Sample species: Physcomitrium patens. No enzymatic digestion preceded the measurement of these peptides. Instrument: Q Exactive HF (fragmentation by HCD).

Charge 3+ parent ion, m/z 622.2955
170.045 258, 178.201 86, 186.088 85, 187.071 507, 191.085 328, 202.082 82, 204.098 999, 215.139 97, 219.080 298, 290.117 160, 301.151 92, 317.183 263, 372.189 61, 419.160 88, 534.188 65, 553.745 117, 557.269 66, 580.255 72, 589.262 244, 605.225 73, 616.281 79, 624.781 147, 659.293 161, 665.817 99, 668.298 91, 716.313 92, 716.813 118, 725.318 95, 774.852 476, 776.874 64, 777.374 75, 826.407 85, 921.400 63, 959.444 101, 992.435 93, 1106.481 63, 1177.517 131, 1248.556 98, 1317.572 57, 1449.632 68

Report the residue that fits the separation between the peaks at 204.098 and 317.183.
The two peaks differ by 113.085; this matches leucine or isoleucine (L/I), residue mass 113.084.

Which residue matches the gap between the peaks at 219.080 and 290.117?
They sit 71.037 apart, and that matches alanine (A) (residue mass 71.037).

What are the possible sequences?
SMAEDAKSTAGGAASNVLGQ [firm]

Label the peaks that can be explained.
186.088 y2-H2O | 187.071 y2-NH3 | 191.085 a2 | 202.082 internal-SN | 204.098 y2 | 219.080 b2 | 290.117 b3 | 301.151 internal-SNV | 317.183 y3 | 372.189 internal-ASNV | 419.160 b4 | 534.188 b5 | 553.745 b12++ | 580.255 b13-H2O++ | 589.262 b13++ | 605.225 b6 | 624.781 b14++ | 659.293 b15-H2O++ | 668.298 b15++ | 716.313 b16-H2O++ | 716.813 b16-H2O++ isotope | 725.318 b16++ | 774.852 b17++ | 921.400 b9 | 992.435 b10 | 1106.481 b12 | 1177.517 b13 | 1248.556 b14 | 1317.572 b15-H2O | 1449.632 b16